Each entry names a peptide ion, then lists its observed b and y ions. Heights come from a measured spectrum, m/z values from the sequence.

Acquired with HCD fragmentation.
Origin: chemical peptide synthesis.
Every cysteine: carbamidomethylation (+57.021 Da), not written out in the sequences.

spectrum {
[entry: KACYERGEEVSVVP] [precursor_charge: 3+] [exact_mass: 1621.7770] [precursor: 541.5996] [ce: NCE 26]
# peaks
116.07; 1000 [y1]
215.14; 68 [y2]
562.25; 51 [b9^2+]
611.78; 101 [b10^2+]
655.30; 472 [b11^2+]
704.83; 965 [b12^2+]
754.36; 648 [b13^2+]
}

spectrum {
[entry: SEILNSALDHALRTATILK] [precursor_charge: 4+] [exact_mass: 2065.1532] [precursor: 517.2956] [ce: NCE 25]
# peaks
147.11; 40 [y1]
217.08; 597 [b2]
260.20; 19 [y2]
330.17; 141 [b3]
443.25; 28 [b4]
451.27; 17 [y12^3+]
503.96; 139 [y14^3+]
541.98; 364 [y15^3+]
562.35; 63 [y10^2+]
579.67; 652 [y16^3+]
617.37; 1000 [y17^3+]
619.86; 73 [y11^2+]
660.38; 32 [y18^3+]
676.41; 196 [y12^2+]
711.92; 171 [y13^2+]
755.44; 333 [y14^2+]
812.46; 746 [y15^2+]
869.00; 143 [y16^2+]
}

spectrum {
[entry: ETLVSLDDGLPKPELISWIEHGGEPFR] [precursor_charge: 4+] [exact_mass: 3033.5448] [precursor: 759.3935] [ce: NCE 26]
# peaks
175.12; 21 [y1]
231.10; 102 [b2]
344.18; 119 [b3]
400.20; 45 [y7^2+]
419.24; 35 [y3]
443.25; 48 [b4]
464.72; 14 [y8^2+]
521.26; 17 [y9^2+]
530.28; 14 [b5]
589.63; 14 [y15^3+]
605.30; 8 [y5]
614.30; 10 [y10^2+]
657.81; 20 [y11^2+]
662.33; 55 [y6]
664.68; 45 [y17^3+]
683.37; 11 [b13^2+]
702.38; 30 [y18^3+]
714.36; 16 [y12^2+]
721.38; 84 [y19^3+]
759.73; 359 [y20^3+]
798.07; 188 [y21^3+]
799.38; 37 [y7]
835.76; 171 [y22^3+]
864.77; 1000 [y23^3+]
883.95; 55 [y15^2+]
897.80; 306 [y24^3+]
928.43; 25 [y8]
935.49; 149 [y25^3+]
996.52; 118 [y17^2+]
997.53; 75 [b18^2+]
}

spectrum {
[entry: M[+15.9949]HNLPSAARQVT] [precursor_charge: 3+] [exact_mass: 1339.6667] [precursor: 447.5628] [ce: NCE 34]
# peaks
110.07; 66 [imm H]
120.07; 487 [y1]
200.08; 7 [b3^2+]
219.13; 29 [y2]
256.62; 24 [b4^2+]
285.10; 736 [b2]
305.14; 18 [b5^2+]
348.66; 17 [b6^2+]
399.14; 1000 [b3]
415.23; 70 [y8^2+]
497.75; 115 [b9^2+]
503.29; 141 [y4]
512.23; 991 [b4]
528.79; 7 [y10^2+]
561.78; 135 [b10^2+]
574.33; 471 [y5]
597.32; 26 [y11^2+]
645.37; 426 [y6]
696.31; 28 [b6]
732.40; 548 [y7]
829.45; 84 [y8]
994.49; 6 [b9]
}

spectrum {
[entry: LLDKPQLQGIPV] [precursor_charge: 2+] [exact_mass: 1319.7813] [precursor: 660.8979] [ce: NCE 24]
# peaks
215.14; 1000 [y2]
227.18; 19 [b2]
328.22; 8 [y3]
470.30; 11 [b4]
497.29; 67 [b9^2+]
513.30; 7 [y5]
547.81; 6 [y10^2+]
553.83; 41 [b10^2+]
602.36; 9 [b11^2+]
695.41; 13 [b6]
808.49; 20 [b7]
851.50; 11 [y8]
936.55; 45 [b8]
993.57; 122 [b9]
1094.62; 25 [y10]
1106.66; 959 [b10]
}

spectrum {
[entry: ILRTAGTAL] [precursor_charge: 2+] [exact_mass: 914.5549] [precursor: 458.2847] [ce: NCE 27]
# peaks
132.10; 573 [y1]
203.14; 341 [y2]
227.18; 36 [b2]
278.18; 6 [b5^2+]
304.19; 10 [y3]
306.70; 6 [b6^2+]
357.22; 84 [b7^2+]
383.28; 46 [b3]
392.74; 76 [b8^2+]
484.32; 18 [b4]
533.29; 5 [y6]
555.36; 72 [b5]
612.38; 143 [b6]
689.39; 193 [y7]
713.43; 703 [b7]
784.47; 1000 [b8]
802.48; 121 [y8]
}